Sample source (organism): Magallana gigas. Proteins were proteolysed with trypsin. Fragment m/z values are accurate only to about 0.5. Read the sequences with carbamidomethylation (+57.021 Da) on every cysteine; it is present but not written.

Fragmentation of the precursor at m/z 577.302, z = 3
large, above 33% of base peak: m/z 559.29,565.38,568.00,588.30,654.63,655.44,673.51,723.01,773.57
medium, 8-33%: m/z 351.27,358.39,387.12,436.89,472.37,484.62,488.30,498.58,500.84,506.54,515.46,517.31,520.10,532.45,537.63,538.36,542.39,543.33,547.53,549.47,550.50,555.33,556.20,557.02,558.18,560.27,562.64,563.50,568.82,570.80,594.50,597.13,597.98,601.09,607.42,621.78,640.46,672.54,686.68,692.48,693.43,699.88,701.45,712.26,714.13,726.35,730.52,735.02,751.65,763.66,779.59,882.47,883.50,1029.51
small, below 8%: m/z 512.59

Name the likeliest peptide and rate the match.
GDITTLEIDAIANAANK 99%

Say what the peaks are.
565.38 is y11 2+ | 723.01 is y14 2+ | 588.30 is y6 | 672.54 is y13 2+ | 517.31 is y5 | 779.59 is y15 2+ | 1029.51 is b10 | 699.88 is b14 2+ | 500.84 is y10 2+ | 621.78 is y12 2+ | 387.12 is b4 or y8 2+ | 701.45 is y7 | 607.42 is b12 2+ | 515.46 is b10 2+ | 488.30 is b5

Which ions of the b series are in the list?
b5, b10, b12 and b14.

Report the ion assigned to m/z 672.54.
The peak at m/z 672.54 is assigned to y13 2+, which represents the last 13 residues (TLEIDAIANAANK), charge 2+.